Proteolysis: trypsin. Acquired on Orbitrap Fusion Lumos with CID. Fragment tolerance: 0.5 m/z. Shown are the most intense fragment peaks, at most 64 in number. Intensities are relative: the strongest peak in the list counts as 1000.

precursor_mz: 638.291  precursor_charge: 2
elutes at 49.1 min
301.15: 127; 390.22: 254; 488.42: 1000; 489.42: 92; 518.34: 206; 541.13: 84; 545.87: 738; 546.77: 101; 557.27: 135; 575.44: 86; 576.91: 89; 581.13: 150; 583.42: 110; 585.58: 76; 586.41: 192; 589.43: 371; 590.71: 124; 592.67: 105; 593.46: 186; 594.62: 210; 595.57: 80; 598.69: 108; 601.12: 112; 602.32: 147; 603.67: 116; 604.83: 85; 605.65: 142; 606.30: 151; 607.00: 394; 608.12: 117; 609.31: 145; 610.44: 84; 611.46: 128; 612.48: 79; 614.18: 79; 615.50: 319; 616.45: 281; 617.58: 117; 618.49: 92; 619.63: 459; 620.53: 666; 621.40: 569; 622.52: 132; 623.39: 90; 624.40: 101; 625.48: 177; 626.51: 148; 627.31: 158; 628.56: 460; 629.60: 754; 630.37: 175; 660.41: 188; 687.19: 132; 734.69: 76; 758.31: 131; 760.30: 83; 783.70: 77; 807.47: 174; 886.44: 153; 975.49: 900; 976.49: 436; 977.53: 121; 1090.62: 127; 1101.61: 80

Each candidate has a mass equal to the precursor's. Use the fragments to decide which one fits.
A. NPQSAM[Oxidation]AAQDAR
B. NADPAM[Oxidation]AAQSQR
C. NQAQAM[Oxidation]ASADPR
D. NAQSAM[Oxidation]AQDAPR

Best fit: B
Matched b and y ions per candidate: 3 for A, 16 for B, 4 for C and 6 for D.

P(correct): 98%
Peak labels: y9(2+) (488.42); y9 (975.49); prec-H2O(2+) (629.60); y10(2+) (545.87); y9 iso1 (976.49); y5 (589.43); y3 (390.22); y4 (518.34); y6 (660.41); y7 (807.47); b9 (886.44); b8 (758.31); b3 (301.15); y10 (1090.62); b11 (1101.61)